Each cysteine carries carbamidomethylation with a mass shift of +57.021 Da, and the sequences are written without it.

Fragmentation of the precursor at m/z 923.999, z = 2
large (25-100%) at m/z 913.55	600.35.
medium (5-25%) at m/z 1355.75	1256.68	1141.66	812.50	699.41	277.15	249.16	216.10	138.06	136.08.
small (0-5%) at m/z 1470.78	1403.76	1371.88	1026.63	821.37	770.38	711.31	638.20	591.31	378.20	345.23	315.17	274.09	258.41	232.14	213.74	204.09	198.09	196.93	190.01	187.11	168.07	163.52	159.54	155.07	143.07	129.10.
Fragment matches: 136.08 Imm-Y, 198.09 internal TN-H2O, 216.10 internal TN, 232.14 y2, 249.16 a2, 277.15 b2, 345.23 y3, 378.20 b3, 591.31 b5, 600.35 y6, 699.41 y7, 812.50 y8, 821.37 b7, 913.55 y9, 1026.63 y10, 1141.66 y11, 1256.68 y12, 1355.75 y13
Peptide candidates: {"YLTNVDDITLVPGTLGR": "near certain"}
PTMs: none; Formula: C82H135N21O27; Monoisotopic mass: 1845.9836 Da; Matched intensity: 83%; Backbone bonds with an ion: 12 of 16; Protein match: Autotaxin (ENPP2, Q13822); Species: Homo sapiens; Observed mass: 1845.983 Da; Termini: one end was not made by the enzyme; Residues the ladder does not order: Y1-L2, P12-T14, G16-R17

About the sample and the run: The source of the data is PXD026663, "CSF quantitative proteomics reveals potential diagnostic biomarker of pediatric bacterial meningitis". The sample analysed here came from Homo sapiens. Conditions of this sample: material: cerebrospinal fluid. The proteins underwent trypsin digestion. Tandem mass spectra were obtained on Q Exactive. Processing: isotope clusters collapsed and converted to charge 1; other peaks left as measured.